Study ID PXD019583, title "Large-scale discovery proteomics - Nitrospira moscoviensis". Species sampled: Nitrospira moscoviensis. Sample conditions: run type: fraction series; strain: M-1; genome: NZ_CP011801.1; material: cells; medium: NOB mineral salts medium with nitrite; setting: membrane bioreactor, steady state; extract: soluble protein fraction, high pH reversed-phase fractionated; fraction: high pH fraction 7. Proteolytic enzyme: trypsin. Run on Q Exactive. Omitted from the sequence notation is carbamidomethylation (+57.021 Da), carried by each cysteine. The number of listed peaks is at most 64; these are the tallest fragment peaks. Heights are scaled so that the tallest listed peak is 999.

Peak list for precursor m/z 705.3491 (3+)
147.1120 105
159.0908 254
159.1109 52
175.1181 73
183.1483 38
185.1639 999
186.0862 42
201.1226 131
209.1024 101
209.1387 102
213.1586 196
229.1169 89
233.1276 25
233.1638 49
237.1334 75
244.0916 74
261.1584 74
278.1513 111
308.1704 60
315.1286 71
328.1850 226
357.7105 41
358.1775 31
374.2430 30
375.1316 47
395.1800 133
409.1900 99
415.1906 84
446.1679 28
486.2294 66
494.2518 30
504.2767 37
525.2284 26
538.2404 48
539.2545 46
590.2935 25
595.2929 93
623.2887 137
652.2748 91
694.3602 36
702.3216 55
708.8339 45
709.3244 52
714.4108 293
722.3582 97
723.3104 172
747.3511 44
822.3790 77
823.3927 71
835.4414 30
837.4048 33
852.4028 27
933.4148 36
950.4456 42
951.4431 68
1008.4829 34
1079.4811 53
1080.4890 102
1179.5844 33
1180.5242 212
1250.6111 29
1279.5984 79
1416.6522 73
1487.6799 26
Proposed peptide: VIDIWAHVTEQVANEMMK
Confidence in the match: high, 99%
Mods: none | Chemical formula: C93H148N24O28S2 | Calculated monoisotopic mass: 2113.0336 Da | Error: -3.9 ppm | Share of listed intensity explained: 69% | Bonds covered: 14 of 17 | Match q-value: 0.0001 | Precursor neutral mass: 2113.025 Da
Peak assignments:
147.1120 105 y1
159.0908 254 imm W
159.1109 52 ?
175.1181 73 ?
183.1483 38 ?
185.1639 999 a2
186.0862 42 AN internal
201.1226 131 VT internal
209.1024 101 AH internal
209.1387 102 HV-CO internal
213.1586 196 b2
229.1169 89 ID internal
233.1276 25 ?
233.1638 49 ?
237.1334 75 HV internal
244.0916 74 NE internal
261.1584 74 ?
278.1513 111 y2
308.1704 60 AHV internal
315.1286 71 ANE internal
328.1850 226 b3
357.7105 41 ?
358.1775 31 ?
374.2430 30 ?
375.1316 47 NEM internal
395.1800 133 WAH internal
409.1900 99 y3
415.1906 84 ?
446.1679 28 ANEM internal
486.2294 66 DIWA internal
494.2518 30 WAHV internal
504.2767 37 ?
525.2284 26 ?
538.2404 48 ?
539.2545 46 ?
590.2935 25 ?
595.2929 93 ?
623.2887 137 ?
652.2748 91 y5
694.3602 36 ?
702.3216 55 ?
708.8339 45 y12²⁺
709.3244 52 ?
714.4108 293 ?
722.3582 97 ?
723.3104 172 y6
747.3511 44 ?
822.3790 77 y7
823.3927 71 ?
835.4414 30 b7
837.4048 33 ?
852.4028 27 ?
933.4148 36 y8-NH3
950.4456 42 y8
951.4431 68 y16²⁺
1008.4829 34 ?
1079.4811 53 y9
1080.4890 102 ?
1179.5844 33 ?
1180.5242 212 y10
1250.6111 29 ?
1279.5984 79 y11
1416.6522 73 y12
1487.6799 26 y13